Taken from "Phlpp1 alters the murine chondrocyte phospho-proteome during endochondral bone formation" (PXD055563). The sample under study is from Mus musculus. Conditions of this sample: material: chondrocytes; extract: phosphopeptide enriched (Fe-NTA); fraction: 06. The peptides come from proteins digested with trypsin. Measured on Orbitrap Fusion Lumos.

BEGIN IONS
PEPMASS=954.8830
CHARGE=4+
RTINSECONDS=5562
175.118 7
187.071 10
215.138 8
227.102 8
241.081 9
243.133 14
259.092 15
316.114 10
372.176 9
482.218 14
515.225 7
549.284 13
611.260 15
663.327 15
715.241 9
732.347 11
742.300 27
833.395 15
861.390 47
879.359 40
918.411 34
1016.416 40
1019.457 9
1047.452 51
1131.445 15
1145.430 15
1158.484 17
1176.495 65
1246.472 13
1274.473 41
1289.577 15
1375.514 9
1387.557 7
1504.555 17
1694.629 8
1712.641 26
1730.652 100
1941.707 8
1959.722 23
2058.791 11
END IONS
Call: (tmtpro)-EDNS(ph)EGEEILEEVGGDPEEEDDHHMEFC(cam)R (almost certain, 99%)
Theoretical neutral mass: 3815.5049 Da
Intensity explained: 93%
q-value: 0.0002
From protein: Chromodomain-helicase-DNA-binding protein 4 (Chd4, Q6PDQ2)
Protein's organism: Mus musculus
Neutral mass: 3815.503 Da
Order taken from the database: E1-D2, S4-E7, L10-E12, G14-D16, P17-E18, F27-C28
Peak assignments: 175.118: y1, 482.218: y3, 611.260: y4, 742.300: y5, 879.359: y6, 1016.416: y7, 1131.445: y8, 1246.472: y9, 1375.514: y10, 1504.555: y11, 1730.652: y13, 1959.722: y16, 2058.791: y17, 549.284: b2, 663.327: b3, 1145.430: b7, 1274.473: b8, 1387.557: b9, 1712.641: y13-H2O, 1941.707: y16-H2O, 732.347: b4-H3PO4, 861.390: b5-H3PO4, 918.411: b6-H3PO4, 1047.452: b7-H3PO4, 1176.495: b8-H3PO4, 1289.577: b9-H3PO4, 187.071: internal EG, 215.138: internal EI-CO, 227.102: internal PE, 241.081: internal EE-H2O, 243.133: internal EI, 259.092: internal EE, 316.114: internal EGE, 372.176: internal EEI, 715.241: internal PEEEDD